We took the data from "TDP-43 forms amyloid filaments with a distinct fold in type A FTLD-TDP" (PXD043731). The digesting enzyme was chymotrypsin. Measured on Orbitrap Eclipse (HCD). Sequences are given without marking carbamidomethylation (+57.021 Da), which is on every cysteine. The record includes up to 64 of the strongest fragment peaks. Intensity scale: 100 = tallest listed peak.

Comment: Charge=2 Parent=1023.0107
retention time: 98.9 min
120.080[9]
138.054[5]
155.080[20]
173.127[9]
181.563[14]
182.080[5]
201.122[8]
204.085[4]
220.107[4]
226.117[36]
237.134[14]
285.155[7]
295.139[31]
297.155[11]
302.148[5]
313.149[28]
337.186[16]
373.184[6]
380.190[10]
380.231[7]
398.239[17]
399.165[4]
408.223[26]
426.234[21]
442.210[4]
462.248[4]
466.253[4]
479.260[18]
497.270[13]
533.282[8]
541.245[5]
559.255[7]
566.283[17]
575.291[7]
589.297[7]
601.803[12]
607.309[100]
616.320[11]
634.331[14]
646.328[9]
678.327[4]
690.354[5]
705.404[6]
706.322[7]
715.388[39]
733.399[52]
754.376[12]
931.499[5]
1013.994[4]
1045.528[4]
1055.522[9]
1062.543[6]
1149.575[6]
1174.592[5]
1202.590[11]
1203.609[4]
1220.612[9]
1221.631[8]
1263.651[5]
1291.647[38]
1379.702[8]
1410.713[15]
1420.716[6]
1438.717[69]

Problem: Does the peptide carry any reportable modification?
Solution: The answer is no.

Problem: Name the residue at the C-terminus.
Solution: Residue: tyrosine (Y).

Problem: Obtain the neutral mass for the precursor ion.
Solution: 2044.007 Da, found by subtracting 1.00728 from the m/z and multiplying the difference by 2.

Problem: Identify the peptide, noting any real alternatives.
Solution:
#1 VHPGAATVPTMSAAFPGASLY (prob. 99%)

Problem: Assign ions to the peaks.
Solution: 607.309 [y6] | 1438.717 [b15] | 733.399 [b8] | 715.388 [b8-18] | 1291.647 [b14] | 226.117 [internal-PGA] | 313.149 [internal-PGAS] | 426.234 [internal-PGASL] | 155.080 [internal-PG] | 566.283 [b12-18^2+] | 1410.713 [a15] | 237.134 [b2] | 634.331 [b7] | 497.270 [internal-PGAATV] | 601.803 [b13-18^2+] | 754.376 [y7] | 297.155 [internal-PGAA] | 1202.590 [b13-18] | 616.320 [b7-18] | 173.127 [internal-TV-28] | 646.328 [b14^2+] | 1220.612 [b13] | 120.080 [immonium F] | 201.122 [internal-TV] | 533.282 [b6] | 589.297 [y6-18] | 559.255 [internal-PTMSAA] | 575.291 [b12^2+] | 373.184 [internal-AFPG] | 1149.575 [b12] | 705.404 [a8] | 1062.543 [b11] | 1420.716 [b15-18] | 182.080 [y1] | 931.499 [b10] | 302.148 [internal-FPG] | 1263.651 [a14] | 462.248 [b5] | 466.253 [b10^2+]